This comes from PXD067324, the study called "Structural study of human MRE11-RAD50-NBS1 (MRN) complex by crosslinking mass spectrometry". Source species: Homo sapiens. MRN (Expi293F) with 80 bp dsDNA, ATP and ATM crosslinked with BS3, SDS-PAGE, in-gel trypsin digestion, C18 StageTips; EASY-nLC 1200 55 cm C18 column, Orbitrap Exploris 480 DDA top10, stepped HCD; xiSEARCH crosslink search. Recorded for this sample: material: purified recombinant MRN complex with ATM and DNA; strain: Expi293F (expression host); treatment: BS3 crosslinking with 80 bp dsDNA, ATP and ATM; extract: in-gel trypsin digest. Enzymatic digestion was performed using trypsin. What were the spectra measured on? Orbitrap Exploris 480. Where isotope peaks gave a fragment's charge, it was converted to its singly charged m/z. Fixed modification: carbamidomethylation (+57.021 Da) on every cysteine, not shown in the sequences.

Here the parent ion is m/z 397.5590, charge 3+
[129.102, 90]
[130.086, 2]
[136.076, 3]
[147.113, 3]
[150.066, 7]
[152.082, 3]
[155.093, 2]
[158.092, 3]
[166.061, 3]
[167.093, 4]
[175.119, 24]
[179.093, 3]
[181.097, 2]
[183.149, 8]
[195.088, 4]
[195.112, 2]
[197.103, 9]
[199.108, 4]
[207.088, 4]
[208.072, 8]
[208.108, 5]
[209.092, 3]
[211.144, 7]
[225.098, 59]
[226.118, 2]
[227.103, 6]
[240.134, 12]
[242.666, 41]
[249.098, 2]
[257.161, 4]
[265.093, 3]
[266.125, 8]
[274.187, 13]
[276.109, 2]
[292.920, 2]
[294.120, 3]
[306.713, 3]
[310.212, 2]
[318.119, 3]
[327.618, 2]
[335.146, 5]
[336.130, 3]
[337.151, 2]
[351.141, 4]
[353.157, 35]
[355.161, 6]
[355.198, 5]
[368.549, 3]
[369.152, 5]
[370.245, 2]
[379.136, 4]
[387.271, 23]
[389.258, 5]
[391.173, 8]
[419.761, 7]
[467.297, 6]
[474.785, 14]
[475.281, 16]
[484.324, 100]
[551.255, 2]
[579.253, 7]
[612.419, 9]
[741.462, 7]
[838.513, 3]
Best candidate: SHQPEKPLVR
Est. probability: 99%
PTMs: none | Formula: C52H87N17O15 | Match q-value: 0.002 | Source protein: Double-strand break repair protein MRE11 (MRE11, P49959) | Location: 355-364 | Neutral mass: 1189.655 Da | Order not fixed by the main ion series: none
Assignments:
mz,ion
175.119,y1
274.187,y2
387.271,y3
484.324,y4
242.666,y4^2
612.419,y5
306.713,y5^2
741.462,y6
838.513,y7
419.761,y7^2
368.549,y9^3
225.098,b2
353.157,b3
579.253,b5
158.092,y1-NH3
257.161,y2-NH3
370.245,y3-NH3
467.297,y4-NH3
474.785,y8-H2O^2
475.281,y8-NH3^2
207.088,b2-H2O
335.146,b3-H2O
336.130,b3-NH3
197.103,a2
551.255,a5
183.149,internal PL-CO
199.108,internal PE-CO
209.092,internal PE-H2O
211.144,internal PL
226.118,internal QP
227.103,internal PE
266.125,internal HQ
310.212,internal PLV
337.151,internal QPE-H2O
355.161,internal QPE
355.198,internal PEK